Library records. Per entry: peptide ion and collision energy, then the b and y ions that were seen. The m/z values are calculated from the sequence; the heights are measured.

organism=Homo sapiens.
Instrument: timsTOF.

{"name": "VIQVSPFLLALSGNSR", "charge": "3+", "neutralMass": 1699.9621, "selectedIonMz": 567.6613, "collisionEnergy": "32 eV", "peakList": [[341.218,59,"b3"],[376.194,48,"y3"],[433.215,100,"y4"],[520.247,68,"y5"],[633.331,34,"y6"],[704.369,74,"y7"],[771.440,39,"b7"],[817.453,31,"y8"],[884.524,69,"b8"],[930.537,22,"y9"]]}

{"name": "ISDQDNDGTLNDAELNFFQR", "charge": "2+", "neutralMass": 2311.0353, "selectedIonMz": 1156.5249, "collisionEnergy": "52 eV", "peakList": [[450.246,93,"y3"],[597.314,41,"y4"],[673.279,7,"b6"],[711.357,66,"y5"],[788.306,100,"b7"],[824.441,8,"y6"],[845.327,24,"b8"],[946.375,17,"b9"],[953.484,22,"y7"],[1024.521,37,"y8"],[1139.548,44,"y9"],[1173.502,36,"b11"],[1524.744,14,"y13"]]}

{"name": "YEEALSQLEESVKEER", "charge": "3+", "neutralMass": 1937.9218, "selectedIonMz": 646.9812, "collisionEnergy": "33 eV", "peakList": [[293.113,62,"b2"],[304.162,52,"y2"],[422.156,41,"b3"],[433.204,20,"y3"],[438.725,53,"y7++"],[493.193,76,"b4"],[503.246,77,"y8++"],[559.788,18,"y9++"],[561.299,32,"y4"],[606.277,33,"b5"],[623.817,59,"y10++"],[660.367,60,"y5"],[667.333,90,"y11++"],[693.309,21,"b6"],[723.875,44,"y12++"],[747.400,18,"y6"],[759.394,79,"y13++"],[823.915,63,"y14++"],[876.442,60,"y7"],[888.437,100,"y15++"],[934.452,24,"b8"],[1005.485,18,"y8"],[1118.569,61,"y9"],[1333.659,19,"y11"]]}

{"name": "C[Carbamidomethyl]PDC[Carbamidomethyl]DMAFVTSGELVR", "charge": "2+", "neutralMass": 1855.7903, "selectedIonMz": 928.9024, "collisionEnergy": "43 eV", "peakList": [[373.118,94,"b3"],[516.314,34,"y4"],[533.148,43,"b4"],[573.336,65,"y5"],[648.175,95,"b5"],[660.367,42,"y6"],[761.415,62,"y7"],[779.216,58,"b6"],[850.253,91,"b7"],[860.484,100,"y8"],[1007.552,58,"y9"],[1078.589,48,"y10"],[1096.390,35,"b9"],[1209.630,36,"y11"]]}

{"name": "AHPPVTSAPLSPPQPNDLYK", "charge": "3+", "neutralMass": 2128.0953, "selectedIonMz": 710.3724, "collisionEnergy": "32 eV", "peakList": [[423.260,37,"y3"],[429.727,60,"b9++"],[486.269,54,"b10++"],[487.751,76,"y8++"],[536.277,100,"y9++"],[538.287,42,"y4"],[603.325,5,"b6"],[652.330,39,"y5"],[684.862,32,"y12++"],[690.357,11,"b7"],[720.380,45,"y13++"],[749.383,27,"y6"],[761.394,90,"b8"],[877.441,36,"y7"],[971.531,34,"b10"],[974.494,33,"y8"],[1058.563,34,"b11"],[1071.547,48,"y9"],[1158.579,38,"y10"],[1271.663,13,"y11"]]}

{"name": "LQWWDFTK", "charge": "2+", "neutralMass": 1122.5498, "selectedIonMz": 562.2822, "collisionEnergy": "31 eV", "peakList": [[395.229,73,"y3"],[510.256,59,"y4"],[696.335,100,"y5"],[729.336,91,"b5"],[882.414,69,"y6"]]}

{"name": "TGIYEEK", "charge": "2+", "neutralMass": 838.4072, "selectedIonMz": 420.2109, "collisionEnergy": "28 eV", "peakList": [[276.155,39,"y2"],[405.198,36,"y3"],[435.224,10,"b4"],[568.261,100,"y4"],[681.345,32,"y5"],[738.367,60,"y6"]]}

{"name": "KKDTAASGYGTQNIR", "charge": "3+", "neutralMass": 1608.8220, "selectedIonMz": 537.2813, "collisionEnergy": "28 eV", "peakList": [[402.246,53,"y3"],[461.735,83,"b9++"],[530.305,37,"y4"],[540.770,77,"b11++"],[544.309,53,"b5"],[615.346,64,"b6"],[631.352,73,"y5"],[688.374,21,"y6"],[702.378,53,"b7"],[718.362,100,"b14++"],[759.400,51,"b8"],[851.437,43,"y7"],[979.484,21,"b10"],[995.490,43,"y9"]]}

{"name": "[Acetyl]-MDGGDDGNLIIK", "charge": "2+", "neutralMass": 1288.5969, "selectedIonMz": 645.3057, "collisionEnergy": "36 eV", "peakList": [[260.197,63,"y2"],[289.085,61,"b2"],[486.365,83,"y4"],[600.408,56,"y5"],[657.429,63,"y6"],[887.483,65,"y8"],[944.505,47,"y9"],[1001.526,71,"y10"],[1116.553,100,"y11"]]}

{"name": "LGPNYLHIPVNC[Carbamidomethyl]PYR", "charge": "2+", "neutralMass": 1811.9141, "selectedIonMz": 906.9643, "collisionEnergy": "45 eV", "peakList": [[268.166,96,"b3"],[435.235,85,"y3"],[545.272,13,"b5"],[658.356,63,"b6"],[795.415,96,"b7"],[905.430,76,"y7"],[908.499,100,"b8"],[1018.514,61,"y8"],[1155.573,51,"y9"]]}

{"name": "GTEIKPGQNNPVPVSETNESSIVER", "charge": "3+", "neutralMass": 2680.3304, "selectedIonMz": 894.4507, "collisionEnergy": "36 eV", "peakList": [[520.262,100,"b10++"],[568.788,39,"b11++"],[618.323,87,"b12++"],[690.378,63,"y6"],[723.857,92,"y13++"],[819.421,46,"y7"],[1141.075,62,"y21++"],[1189.595,67,"b23++"],[1235.638,17,"b12"],[1250.586,25,"y11"],[1446.707,58,"y13"]]}

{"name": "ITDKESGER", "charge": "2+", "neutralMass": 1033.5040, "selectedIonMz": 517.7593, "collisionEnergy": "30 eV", "peakList": [[361.183,41,"y3"],[448.215,40,"y4"],[577.258,75,"y5"],[587.304,100,"b5"],[705.353,47,"y6"],[820.380,82,"y7"],[860.400,47,"b8"],[921.427,78,"y8"]]}